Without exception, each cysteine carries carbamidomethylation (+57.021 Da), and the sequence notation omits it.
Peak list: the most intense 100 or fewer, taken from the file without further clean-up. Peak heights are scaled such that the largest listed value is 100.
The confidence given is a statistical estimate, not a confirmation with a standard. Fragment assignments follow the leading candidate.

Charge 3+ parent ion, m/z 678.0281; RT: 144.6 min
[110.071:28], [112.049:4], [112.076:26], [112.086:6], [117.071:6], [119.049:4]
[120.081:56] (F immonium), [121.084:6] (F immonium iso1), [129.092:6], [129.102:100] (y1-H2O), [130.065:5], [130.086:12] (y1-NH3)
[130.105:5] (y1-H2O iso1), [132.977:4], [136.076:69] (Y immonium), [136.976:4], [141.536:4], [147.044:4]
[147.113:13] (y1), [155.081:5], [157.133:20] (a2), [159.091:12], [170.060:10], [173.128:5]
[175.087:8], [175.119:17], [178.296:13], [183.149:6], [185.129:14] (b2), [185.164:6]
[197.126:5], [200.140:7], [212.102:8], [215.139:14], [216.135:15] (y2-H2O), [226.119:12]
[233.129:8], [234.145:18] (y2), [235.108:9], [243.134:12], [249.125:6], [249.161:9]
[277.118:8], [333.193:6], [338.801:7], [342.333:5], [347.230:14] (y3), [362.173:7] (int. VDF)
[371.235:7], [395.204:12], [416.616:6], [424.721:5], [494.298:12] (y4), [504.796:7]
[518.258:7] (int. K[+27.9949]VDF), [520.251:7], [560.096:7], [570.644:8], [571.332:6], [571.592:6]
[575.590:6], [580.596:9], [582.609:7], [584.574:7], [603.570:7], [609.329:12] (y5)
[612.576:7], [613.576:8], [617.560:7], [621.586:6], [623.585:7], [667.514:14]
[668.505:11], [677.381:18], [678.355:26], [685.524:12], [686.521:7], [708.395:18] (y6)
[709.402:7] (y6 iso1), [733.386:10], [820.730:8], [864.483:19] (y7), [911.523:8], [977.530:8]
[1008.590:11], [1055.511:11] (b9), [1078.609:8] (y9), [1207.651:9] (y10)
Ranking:
  IAYSKDFETLK[+27.9949]VDFLSK | fairly confident, 90%
Chemical formula: C95H146N20O29
Calculated mass: 2031.0565 Da
Intensity explained: 44%
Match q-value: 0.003
From protein: Glutathione S-transferase class-mu 26 kDa isozyme (P08515)
Precursor neutral mass: 2031.062 Da
Order not shown by the fragments: I1-A2, Y3-F7

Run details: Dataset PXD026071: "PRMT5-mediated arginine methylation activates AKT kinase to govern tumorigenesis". This sample is of Homo sapiens origin. Enzyme: trypsin. For these measurements the instrument was Orbitrap Fusion Lumos and fragmentation was done by HCD.